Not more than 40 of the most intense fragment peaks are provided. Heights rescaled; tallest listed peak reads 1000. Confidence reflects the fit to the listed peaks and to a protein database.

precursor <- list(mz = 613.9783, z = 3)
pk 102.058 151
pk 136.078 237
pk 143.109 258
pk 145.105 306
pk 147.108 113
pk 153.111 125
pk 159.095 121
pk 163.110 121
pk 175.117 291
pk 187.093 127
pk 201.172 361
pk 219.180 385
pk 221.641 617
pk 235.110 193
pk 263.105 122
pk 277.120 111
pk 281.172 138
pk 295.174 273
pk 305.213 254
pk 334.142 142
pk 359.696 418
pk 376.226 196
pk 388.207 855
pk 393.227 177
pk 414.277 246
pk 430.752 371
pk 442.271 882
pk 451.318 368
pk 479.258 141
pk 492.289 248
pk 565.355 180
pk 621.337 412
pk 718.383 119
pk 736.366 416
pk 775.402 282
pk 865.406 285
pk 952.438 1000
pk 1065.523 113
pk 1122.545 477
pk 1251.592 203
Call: not identified
Measured neutral mass: 1838.913 Da

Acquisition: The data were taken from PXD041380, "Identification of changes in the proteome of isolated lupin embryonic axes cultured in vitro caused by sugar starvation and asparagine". The study covers Lupinus albus and Lupinus mutabilis. Recorded for this sample: material: embryonic axes; time: 96 h in vitro culture; medium: Heller medium. Enzymatic digestion was performed using trypsin. The experiment used Q Exactive as its mass spectrometer.